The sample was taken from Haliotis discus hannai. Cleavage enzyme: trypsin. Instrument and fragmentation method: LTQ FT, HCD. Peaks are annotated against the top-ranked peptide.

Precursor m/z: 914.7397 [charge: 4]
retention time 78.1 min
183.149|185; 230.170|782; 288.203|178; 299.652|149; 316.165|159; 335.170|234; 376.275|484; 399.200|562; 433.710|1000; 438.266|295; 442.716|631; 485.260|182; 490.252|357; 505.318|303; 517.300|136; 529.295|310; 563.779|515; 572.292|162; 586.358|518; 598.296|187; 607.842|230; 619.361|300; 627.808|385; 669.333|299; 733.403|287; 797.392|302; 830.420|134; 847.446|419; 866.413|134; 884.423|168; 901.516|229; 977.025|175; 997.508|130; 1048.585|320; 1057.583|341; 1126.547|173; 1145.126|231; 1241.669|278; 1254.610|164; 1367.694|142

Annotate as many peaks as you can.
y1 = 376.275 | y2 = 505.318 | y3 = 619.361 | y4 = 733.403 | y5 = 847.446 | y7 = 1057.583 | y7++ = 529.295 | y9 = 1241.669 | y16++ = 1145.126 | b2 = 438.266 | b3 = 598.296 | b3++ = 299.652 | b4 = 669.333 | b4++ = 335.170 | b5 = 797.392 | b5++ = 399.200 | b6 = 884.423 | b6++ = 442.716 | b7 = 997.508 | b8 = 1126.547 | b8++ = 563.779 | b9 = 1254.610 | b9++ = 627.808 | b10 = 1367.694 | b13++ = 977.025 | y5-NH3 = 830.420 | b6-H2O = 866.413 | b6-H2O++ = 433.710 | b7-H2O++ = 490.252 | internal PFA = 316.165 | internal PMK(tmt) = 586.358 | internal PMK(tmt)PFA = 901.516 | whole tag = 230.170

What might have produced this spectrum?
(tmt)-AHC(cam)AQSIEQLPMK(tmt)PFAFPSPLNNNEK(tmt)
Probability correct: 99%

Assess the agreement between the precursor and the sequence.
Computed m/z 914.7388, giving +1.0 ppm error.

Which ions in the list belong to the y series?
y1, y2, y3, y4, y5, y7, y9 and y16.

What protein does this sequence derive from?
Hemocyanin type 1 (A0A7R6RYX0), residues 673 to 698.

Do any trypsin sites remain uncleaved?
Count: 0.